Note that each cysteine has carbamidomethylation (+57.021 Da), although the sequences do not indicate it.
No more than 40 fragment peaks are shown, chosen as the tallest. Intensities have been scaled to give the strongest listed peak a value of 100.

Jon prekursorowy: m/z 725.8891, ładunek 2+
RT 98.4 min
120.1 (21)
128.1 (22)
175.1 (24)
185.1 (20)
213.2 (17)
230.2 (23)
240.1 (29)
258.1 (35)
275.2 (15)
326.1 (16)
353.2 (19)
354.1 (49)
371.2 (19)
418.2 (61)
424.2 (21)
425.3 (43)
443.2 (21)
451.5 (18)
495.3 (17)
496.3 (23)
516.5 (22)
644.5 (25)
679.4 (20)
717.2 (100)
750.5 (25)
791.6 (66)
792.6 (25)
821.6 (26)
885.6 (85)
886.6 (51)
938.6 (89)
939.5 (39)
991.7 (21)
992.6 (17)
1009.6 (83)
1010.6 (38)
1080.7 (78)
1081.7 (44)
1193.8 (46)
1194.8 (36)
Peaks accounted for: 175.1 (y1) | 516.5 (y4) | 644.5 (y5) | 791.6 (y6) | 938.6 (y7) | 1009.6 (y8) | 1080.7 (y9) | 1193.8 (y10) | 258.1 (b2) | 371.2 (b3) | 991.7 (y8-H2O) | 240.1 (b2-H2O) | 353.2 (b3-H2O) | 424.2 (b4-H2O) | 425.3 (b4-NH3) | 495.3 (b5-H2O) | 496.3 (b5-NH3) | 230.2 (a2) | 717.2 (prec-H2O++) | 120.1 (immonium F) | 792.6 (y6 iso1) | 939.5 (y7 iso1) | 1010.6 (y8 iso1) | 1081.7 (y9 iso1) | 1194.8 (y10 iso1)
Putative peptide: QELAAFFQELVR [99%]
Mods: none | Calculated monoisotopic mass: 1449.7616 Da | Mass error: +1.4 ppm | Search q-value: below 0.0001 | From protein: LETM1 family protein (TGME49_288400, S8EWP8) | Location: 417-428 | Species: Toxoplasma gondii | Precursor neutral mass: 1449.764 Da | Order not fixed by the main ion series: Q1-E2, E9-V11

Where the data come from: The sample is from Toxoplasma gondii. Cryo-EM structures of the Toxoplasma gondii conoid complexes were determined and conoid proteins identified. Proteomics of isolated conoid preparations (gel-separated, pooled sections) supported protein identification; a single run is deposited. Proteins were proteolysed with trypsin. Run on Orbitrap Eclipse. Expect fragment mass errors of up to 0.5 m/z.